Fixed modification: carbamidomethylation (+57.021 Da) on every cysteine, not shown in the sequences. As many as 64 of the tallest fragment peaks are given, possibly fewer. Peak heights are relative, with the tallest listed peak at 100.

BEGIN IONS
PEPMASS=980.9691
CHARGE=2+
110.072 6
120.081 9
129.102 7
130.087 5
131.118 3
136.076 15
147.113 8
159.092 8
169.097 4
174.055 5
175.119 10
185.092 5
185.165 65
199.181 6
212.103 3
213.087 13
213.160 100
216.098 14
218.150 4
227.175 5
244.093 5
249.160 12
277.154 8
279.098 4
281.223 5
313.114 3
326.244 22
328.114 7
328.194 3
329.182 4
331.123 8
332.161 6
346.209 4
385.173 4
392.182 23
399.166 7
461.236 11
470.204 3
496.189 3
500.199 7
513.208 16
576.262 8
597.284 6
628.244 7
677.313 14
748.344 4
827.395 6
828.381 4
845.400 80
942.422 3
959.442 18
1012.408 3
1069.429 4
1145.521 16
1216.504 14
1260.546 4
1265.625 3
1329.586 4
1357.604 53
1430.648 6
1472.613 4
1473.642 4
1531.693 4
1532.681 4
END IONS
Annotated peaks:
y1-H2O 129.102
y1-NH3 130.087
imm(Y) 136.076
y1 147.113
imm(W) 159.092
int PA 169.097
int DP-CO 185.092
a2 185.165
int II-CO 199.181
int NP 212.103
int DP 213.087
b2 213.160
int DQ-CO 216.098
y2 218.150
int II 227.175
int DQ 244.093
int IY-CO 249.160
int IY 277.154
int YD 279.098
b3 326.244
int DPD 328.114
y3-NH3 329.182
y3 346.209
int PATD 385.173
int IYD 392.182
int PDW 399.166
y4 461.236
int PATDD 500.199
int PDWN 513.208
y5 576.262
y6 677.313
y7 748.344
y8-H2O 827.395
y8-NH3 828.381
y8 845.400
y9-NH3 942.422
y9 959.442
y10 1145.521
y11 1260.546
y12 1357.604
Sequence: VIIYDPDWNPATDDQAK
Chance of being right: 0.99
Calculated monoisotopic mass: 1959.9214 Da
Precursor error: +1.1 ppm
Explained intensity: 83%
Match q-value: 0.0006
Order taken from the database: V1-I2, Y4-D5

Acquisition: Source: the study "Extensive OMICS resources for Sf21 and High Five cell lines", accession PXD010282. Species listed for the study: Spodoptera frugiperda and Trichoplusia ni. Conditions of this sample: strain: Sf21; material: cells; extract: tryptic peptides, high pH reversed-phase prefractionated; method: MaxQuant Andromeda peak list, HCD FTMS. The protease used was trypsin. The peak lists were processed by MaxQuant, which moves fragments of known charge to their 1+ m/z.